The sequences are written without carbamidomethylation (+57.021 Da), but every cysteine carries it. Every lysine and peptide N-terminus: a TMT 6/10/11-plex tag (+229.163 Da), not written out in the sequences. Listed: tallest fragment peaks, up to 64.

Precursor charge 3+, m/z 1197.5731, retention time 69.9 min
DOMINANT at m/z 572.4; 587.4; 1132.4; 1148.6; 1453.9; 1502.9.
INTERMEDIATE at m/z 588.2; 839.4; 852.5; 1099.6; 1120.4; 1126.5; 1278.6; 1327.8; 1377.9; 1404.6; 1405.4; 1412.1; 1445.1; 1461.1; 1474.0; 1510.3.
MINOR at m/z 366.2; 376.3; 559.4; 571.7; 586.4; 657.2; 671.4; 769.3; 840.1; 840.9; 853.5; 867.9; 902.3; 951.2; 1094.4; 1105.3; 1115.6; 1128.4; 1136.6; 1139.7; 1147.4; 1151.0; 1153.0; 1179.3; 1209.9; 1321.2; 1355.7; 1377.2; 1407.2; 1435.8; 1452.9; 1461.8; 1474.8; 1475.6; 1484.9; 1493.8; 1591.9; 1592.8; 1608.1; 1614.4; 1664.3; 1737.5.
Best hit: KPPAPPS[Phospho]PVQS[Phospho]QS[Phospho]PSTNWS[Phospho]PAVPVK [probable, 90%]
Modified residues: phosphorylation on S7, phosphorylation on S11, phosphorylation on S13 and phosphorylation on S19 | Matched intensity: 64% | Order not shown by the fragments: P3-A4, P5-Q10, S11-S13, P14-S19, P20-A21, P23-V24
Assignments:
| m/z | ion |
|---|---|
| 1132.4 | y17-H2O^2 or y17-NH3^2 |
| 587.4 | b1 |
| 1453.9 | y23^2 |
| 572.4 | y3 |
| 1502.9 | y24^2 |
| 852.5 | b4 |
| 839.4 | y6 |
| 1461.1 | b22-H3PO4^2 or b21^2 |
| 1405.4 | y22^2 or y23-H3PO4^2 |
| 1327.8 | b19-H3PO4^2 |
| 1510.3 | b22^2 |
| 1412.1 | b21-H3PO4^2 |
| 1445.1 | y23-H2O^2 |
| 588.2 | b1 iso1 |
| 1115.6 | b7-H3PO4 |
| 1321.2 | y21-H3PO4^2 or y20^2 |
| 867.9 | b12-H3PO4^2 |
| 769.3 | b10^2 |
| 951.2 | b13-H3PO4^2 |
| 671.4 | y4 |
| 1591.9 | y12 |
| 1608.1 | b24^2 |
| 853.5 | b4 iso1 |
| 1151.0 | b17-H3PO4^2 |
| 559.4 | a1 |
| 376.3 | y1 |
| 1592.8 | y12 iso1 |

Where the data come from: The sample under study is from Homo sapiens. Conditions of this sample: strain: HEK293T; material: cells; extract: phosphopeptide enrichment (Fe-NTA); fraction: 6. Proteins were digested with trypsin. Instrument: Orbitrap Fusion Lumos (fragmentation by CID). Fragment tolerance: 0.5 m/z.